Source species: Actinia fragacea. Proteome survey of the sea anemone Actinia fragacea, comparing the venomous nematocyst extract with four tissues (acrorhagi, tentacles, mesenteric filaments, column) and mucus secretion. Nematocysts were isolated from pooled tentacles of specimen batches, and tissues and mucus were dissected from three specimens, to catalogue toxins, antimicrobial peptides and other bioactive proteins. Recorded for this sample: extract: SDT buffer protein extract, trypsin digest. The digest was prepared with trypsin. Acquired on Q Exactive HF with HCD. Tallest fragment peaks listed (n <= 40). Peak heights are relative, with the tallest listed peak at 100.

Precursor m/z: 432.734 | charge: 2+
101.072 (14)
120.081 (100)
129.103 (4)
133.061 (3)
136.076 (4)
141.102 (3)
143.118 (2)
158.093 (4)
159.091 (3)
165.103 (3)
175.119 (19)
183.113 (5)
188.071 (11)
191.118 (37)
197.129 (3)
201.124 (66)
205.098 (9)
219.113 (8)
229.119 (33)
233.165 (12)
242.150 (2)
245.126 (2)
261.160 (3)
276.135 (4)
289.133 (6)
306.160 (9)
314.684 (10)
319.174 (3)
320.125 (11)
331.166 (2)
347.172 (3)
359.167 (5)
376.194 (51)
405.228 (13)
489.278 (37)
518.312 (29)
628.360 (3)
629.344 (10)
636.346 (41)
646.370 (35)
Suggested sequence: DLFLGGSR
Probability correct: 0.95
Modifications: none; Molecular formula: C38H61N11O12; Bond coverage: 5 of 7; Neutral mass: 863.453 Da; Peptide ends: one end was not made by the enzyme; Order taken from the database: D1-L2, G6-S7
Interpreted peaks: 175.119 = y1, 319.174 = y3, 636.346 = y6, 229.119 = b2, 376.194 = b3, 489.278 = b4, 158.093 = y1-NH3, 245.126 = y2-NH3, 359.167 = y4-NH3, 201.124 = a2, 233.165 = internal LF-CO, 261.160 = internal LF, 120.081 = imm F